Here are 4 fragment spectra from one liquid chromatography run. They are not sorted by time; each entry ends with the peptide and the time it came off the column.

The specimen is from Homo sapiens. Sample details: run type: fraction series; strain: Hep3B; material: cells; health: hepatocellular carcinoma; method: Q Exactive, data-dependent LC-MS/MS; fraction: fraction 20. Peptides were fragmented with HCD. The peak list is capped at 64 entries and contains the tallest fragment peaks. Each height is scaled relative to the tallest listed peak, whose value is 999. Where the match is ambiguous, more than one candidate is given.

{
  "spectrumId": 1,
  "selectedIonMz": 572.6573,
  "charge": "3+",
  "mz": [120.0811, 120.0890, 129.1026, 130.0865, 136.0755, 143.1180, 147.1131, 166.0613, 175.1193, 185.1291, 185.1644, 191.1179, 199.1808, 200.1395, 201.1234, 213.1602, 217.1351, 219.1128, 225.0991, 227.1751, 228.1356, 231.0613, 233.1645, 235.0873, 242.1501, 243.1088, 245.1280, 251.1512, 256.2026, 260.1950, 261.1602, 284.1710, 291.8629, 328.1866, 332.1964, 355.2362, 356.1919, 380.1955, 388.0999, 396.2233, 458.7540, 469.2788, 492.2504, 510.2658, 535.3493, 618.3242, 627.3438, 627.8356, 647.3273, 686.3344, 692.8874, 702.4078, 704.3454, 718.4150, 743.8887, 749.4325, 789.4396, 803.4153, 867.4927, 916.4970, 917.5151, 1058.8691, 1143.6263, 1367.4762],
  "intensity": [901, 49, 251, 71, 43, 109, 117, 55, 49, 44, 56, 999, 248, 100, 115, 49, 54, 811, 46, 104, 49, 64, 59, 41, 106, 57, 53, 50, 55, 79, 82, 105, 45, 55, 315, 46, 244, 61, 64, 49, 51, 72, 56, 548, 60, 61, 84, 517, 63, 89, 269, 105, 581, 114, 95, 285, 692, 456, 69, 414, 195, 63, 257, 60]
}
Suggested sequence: AFLLQNLLVGHPEHK [99%]
Ion assignments: 120.0811 is immonium F, 129.1026 is y1-H2O, 130.0865 is y1-NH3, 147.1131 is y1, 185.1644 is LV-CO internal, 191.1179 is a2, 199.1808 is LL-CO internal, 200.1395 is NL-CO internal, 213.1602 is LV internal, 219.1128 is b2, 227.1751 is LL internal, 228.1356 is NL internal, 233.1645 is FL-CO internal, 242.1501 is LQ internal, 243.1088 is QN internal, 261.1602 is FL internal, 284.1710 is y2, 332.1964 is b3, 355.2362 is LLQ internal, 356.1919 is LQN internal, 458.7540 is y8(2+), 469.2788 is LLQN internal, 492.2504 is y4-H2O, 510.2658 is y4, 627.3438 is y11-H2O(2+), 627.8356 is y11-NH3(2+), 647.3273 is y5, 686.3344 is y6-H2O, 692.8874 is y12(2+), 704.3454 is y6, 749.4325 is y13(2+), 803.4153 is y7, 916.4970 is y8, 1143.6263 is y10
Retention time: 40.6 min

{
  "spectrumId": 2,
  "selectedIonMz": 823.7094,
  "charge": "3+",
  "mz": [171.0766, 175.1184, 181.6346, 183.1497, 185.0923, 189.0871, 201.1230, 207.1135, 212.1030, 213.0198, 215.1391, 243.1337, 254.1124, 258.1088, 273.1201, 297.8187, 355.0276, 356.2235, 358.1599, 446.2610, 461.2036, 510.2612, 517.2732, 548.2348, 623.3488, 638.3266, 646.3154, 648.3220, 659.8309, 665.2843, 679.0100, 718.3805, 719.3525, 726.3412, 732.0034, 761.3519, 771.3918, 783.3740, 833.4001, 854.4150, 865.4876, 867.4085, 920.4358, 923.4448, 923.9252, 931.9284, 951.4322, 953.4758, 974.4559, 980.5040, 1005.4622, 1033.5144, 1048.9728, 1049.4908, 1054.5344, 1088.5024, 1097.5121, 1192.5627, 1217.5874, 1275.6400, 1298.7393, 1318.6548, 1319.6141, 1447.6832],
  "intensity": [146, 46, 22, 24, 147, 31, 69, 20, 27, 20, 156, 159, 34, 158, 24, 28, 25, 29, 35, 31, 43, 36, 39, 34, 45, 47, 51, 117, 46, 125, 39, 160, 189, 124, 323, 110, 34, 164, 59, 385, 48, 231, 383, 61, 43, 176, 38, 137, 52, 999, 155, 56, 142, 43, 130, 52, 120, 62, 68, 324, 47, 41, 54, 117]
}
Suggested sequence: STSPSFEGTQETYTVAHEENVR [99%]
Ion assignments: 171.0766 is b2-H2O, 175.1184 is y1, 189.0871 is b2, 258.1088 is b3-H2O, 461.2036 is PSFE internal, 517.2732 is y4, 646.3154 is y5, 659.8309 is y11(2+), 732.0034 is y19(3+), 783.3740 is y6, 854.4150 is y7, 867.4085 is y15(2+), 931.9284 is y16(2+), 953.4758 is y8, 1005.4622 is y17(2+), 1048.9728 is y18(2+), 1054.5344 is y9, 1088.5024 is y19-H2O(2+), 1097.5121 is y19(2+), 1217.5874 is y10, 1318.6548 is y11, 1447.6832 is y12
Retention time: 25.1 min

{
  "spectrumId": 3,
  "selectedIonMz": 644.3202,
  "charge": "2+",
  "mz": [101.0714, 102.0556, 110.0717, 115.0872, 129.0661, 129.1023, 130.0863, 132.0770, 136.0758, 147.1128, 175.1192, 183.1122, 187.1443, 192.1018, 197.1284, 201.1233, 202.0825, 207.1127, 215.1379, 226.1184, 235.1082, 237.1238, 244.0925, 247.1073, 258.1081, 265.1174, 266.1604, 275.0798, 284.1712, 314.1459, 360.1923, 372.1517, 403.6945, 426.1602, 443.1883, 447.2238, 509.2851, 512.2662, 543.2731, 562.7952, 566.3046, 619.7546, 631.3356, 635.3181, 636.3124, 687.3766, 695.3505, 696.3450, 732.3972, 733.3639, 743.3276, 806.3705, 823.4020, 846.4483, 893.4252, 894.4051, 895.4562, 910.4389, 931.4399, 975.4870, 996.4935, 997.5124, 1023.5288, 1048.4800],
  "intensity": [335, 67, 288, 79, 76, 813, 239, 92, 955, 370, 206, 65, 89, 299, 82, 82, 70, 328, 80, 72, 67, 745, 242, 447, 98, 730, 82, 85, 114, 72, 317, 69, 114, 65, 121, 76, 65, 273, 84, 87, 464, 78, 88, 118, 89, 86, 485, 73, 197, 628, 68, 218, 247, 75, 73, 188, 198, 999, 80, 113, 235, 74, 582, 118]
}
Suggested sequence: YTLSQEGGPAHK [99%]
Ion assignments: 101.0714 is immonium Q, 102.0556 is immonium E, 110.0717 is immonium H, 129.1023 is y1-H2O, 130.0863 is y1-NH3, 136.0758 is immonium Y, 147.1128 is y1, 183.1122 is LS-H2O internal, 187.1443 is TL-CO internal, 197.1284 is TL-H2O internal, 201.1233 is LS internal, 215.1379 is TL internal, 226.1184 is GPA internal, 237.1238 is a2, 244.0925 is EGG internal, 247.1073 is b2-H2O, 258.1081 is QE internal, 265.1174 is b2, 266.1604 is y2-H2O, 284.1712 is y2, 360.1923 is b3-H2O, 372.1517 is QEGG internal, 403.6945 is y8-NH3(2+), 447.2238 is b4-H2O, 509.2851 is y5, 512.2662 is y10(2+), 562.7952 is y11(2+), 566.3046 is y6, 635.3181 is p-H2O(2+), 695.3505 is y7, 806.3705 is y8-NH3, 823.4020 is y8, 893.4252 is y9-NH3, 910.4389 is y9, 1023.5288 is y10
Retention time: 13.8 min

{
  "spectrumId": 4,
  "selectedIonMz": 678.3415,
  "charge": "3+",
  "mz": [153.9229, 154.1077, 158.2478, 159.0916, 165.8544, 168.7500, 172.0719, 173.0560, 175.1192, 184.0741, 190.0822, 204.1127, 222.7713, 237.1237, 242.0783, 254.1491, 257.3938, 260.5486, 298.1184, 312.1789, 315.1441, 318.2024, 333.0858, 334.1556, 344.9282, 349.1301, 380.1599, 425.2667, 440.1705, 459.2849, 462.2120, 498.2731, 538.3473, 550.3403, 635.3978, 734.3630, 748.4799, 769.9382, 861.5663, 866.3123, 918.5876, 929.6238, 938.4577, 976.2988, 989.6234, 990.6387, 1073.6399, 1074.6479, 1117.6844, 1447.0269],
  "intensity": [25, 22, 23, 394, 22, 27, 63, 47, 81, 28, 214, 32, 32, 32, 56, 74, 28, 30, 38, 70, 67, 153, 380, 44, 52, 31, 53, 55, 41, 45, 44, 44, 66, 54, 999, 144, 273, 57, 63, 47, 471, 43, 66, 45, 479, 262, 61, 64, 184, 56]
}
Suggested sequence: DGC[Carbamidomethyl]YSFWQAGLLPLLHR [99%]
Ion assignments: 159.0916 is immonium W, 173.0560 is b2, 175.1192 is y1, 312.1789 is y2, 315.1441 is WQ internal, 318.2024 is y5(2+), 333.0858 is b3, 334.1556 is FW internal, 425.2667 is y3, 462.2120 is FWQ internal, 538.3473 is y4, 635.3978 is y5, 748.4799 is y6, 861.5663 is y7, 918.5876 is y8, 989.6234 is y9, 1117.6844 is y10
Retention time: 53.0 min